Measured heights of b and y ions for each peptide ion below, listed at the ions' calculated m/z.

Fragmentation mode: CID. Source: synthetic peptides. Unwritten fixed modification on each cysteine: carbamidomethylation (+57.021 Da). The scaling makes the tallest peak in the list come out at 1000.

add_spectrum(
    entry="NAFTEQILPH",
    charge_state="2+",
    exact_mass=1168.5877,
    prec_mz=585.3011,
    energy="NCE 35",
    moz=np.array([186.087, 253.130, 304.182, 333.156, 366.214, 368.703, 419.227, 434.203, 479.298, 492.761, 528.280, 563.246, 607.356, 691.305, 736.399, 804.389, 837.446, 917.473, 984.515, 1014.525]),
    intensity=np.array([100, 470, 10, 350, 1000, 10, 20, 120, 120, 360, 180, 200, 150, 110, 250, 970, 690, 520, 540, 20]),
    assignment=["b2", "y2", "y5++", "b3", "y3", "y6++", "y7++", "b4", "y4", "y8++", "y9++", "b5", "y5", "b6", "y6", "b7", "y7", "b8", "y8", "b9"]
)

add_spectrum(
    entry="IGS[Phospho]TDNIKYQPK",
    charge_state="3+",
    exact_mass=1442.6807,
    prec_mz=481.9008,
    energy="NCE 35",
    moz=np.array([147.113, 171.113, 244.166, 268.147, 332.195, 338.111, 372.224, 388.737, 439.159, 445.758, 455.208, 503.272, 535.287, 536.739, 554.186, 600.768, 637.295, 649.295, 663.382, 665.806, 668.229, 776.466, 781.313, 890.509]),
    intensity=np.array([10, 140, 110, 10, 60, 100, 30, 100, 50, 350, 60, 150, 230, 90, 380, 50, 470, 40, 130, 1000, 50, 50, 10, 20]),
    assignment=["y1", "b2", "y2", "y4++", "y5++", "b3", "y3", "y6++", "b4", "y7++", "b8++", "y8++", "y4", "b9++", "b5", "b10++", "y10++", "b11++", "y5", "y11++", "b6", "y6", "b7", "y7"]
)

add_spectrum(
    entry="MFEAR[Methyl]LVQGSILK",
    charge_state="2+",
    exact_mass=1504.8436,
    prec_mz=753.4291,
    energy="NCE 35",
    moz=np.array([260.197, 279.116, 323.200, 373.281, 408.159, 429.276, 431.236, 460.313, 479.196, 495.265, 514.335, 517.334, 523.776, 549.853, 567.292, 614.375, 623.834, 645.393, 649.313, 680.376, 687.909, 744.461, 762.397, 857.545, 861.465, 989.524, 1027.662, 1046.545, 1098.699, 1133.577, 1227.742, 1246.661, 1359.745]),
    intensity=np.array([170, 30, 20, 60, 50, 10, 20, 30, 30, 110, 40, 200, 30, 730, 130, 170, 90, 140, 100, 40, 80, 890, 50, 120, 360, 360, 20, 100, 50, 340, 20, 1000, 680]),
    assignment=["y2", "b2", "y6++", "y3", "b3", "y8++", "b7++", "y4", "b4", "b8++", "y9++", "y5", "b9++", "y10++", "b10++", "y11++", "b11++", "y6", "b5", "b12++", "y12++", "y7", "b6", "y8", "b7", "b8", "y9", "b9", "y10", "b10", "y11", "b11", "b12"]
)

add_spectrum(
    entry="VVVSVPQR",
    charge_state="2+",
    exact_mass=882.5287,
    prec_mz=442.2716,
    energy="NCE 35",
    moz=np.array([175.119, 199.144, 298.213, 303.178, 343.203, 385.245, 392.737, 400.230, 484.313, 499.299, 586.331, 685.399, 709.424, 784.468]),
    intensity=np.array([110, 420, 160, 10, 200, 110, 30, 640, 240, 120, 400, 1000, 20, 10]),
    assignment=["y1", "b2", "b3", "y2", "y6++", "b4", "y7++", "y3", "b5", "y4", "y5", "y6", "b7", "y7"]
)

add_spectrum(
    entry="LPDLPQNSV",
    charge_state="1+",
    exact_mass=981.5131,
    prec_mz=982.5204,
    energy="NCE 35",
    moz=np.array([326.171, 439.255, 447.220, 536.308, 544.273, 657.357, 664.366, 778.409, 865.441, 869.436]),
    intensity=np.array([30, 40, 10, 20, 1000, 170, 100, 180, 140, 100]),
    assignment=["b3", "b4", "y4", "b5", "y5", "y6", "b6", "b7", "b8", "y8"]
)